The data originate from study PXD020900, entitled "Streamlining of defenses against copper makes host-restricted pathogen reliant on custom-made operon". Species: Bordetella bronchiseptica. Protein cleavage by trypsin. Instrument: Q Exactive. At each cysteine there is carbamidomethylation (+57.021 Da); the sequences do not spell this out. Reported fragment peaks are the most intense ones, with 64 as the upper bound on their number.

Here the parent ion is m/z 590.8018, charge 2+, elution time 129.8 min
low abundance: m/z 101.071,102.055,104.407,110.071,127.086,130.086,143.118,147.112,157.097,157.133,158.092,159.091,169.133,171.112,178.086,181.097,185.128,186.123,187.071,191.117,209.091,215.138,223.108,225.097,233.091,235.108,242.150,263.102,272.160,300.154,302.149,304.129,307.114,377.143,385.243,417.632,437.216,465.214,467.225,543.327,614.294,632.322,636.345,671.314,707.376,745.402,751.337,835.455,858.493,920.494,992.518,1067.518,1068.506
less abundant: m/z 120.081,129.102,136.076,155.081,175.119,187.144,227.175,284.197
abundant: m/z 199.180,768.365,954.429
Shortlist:
1. LIGEPGFYER - firm, 99%
Calculated monoisotopic mass: 1179.5924 Da
Share of listed intensity explained: 67%
Cleavages seen: 8 of 9
From protein: Glutamate-1-semialdehyde 2,1-aminomutase (hemL, Q7WF71)
Residues whose order the peaks leave open: Y8-E9
Explained peaks:
175.119 → y1
467.225 → y3
614.294 → y4
671.314 → y5
768.365 → y6
954.429 → y8
1067.518 → y9
227.175 → b2
284.197 → b3
158.092 → y1-NH3
751.337 → y6-NH3
199.180 → a2
127.086 → internal PG-CO
143.118 → internal IG-CO
155.081 → internal PG
171.112 → internal IG
187.071 → internal GE
300.154 → internal IGE
302.149 → internal PGF
465.214 → internal PGFY
102.055 → imm. E
120.081 → imm. F
136.076 → imm. Y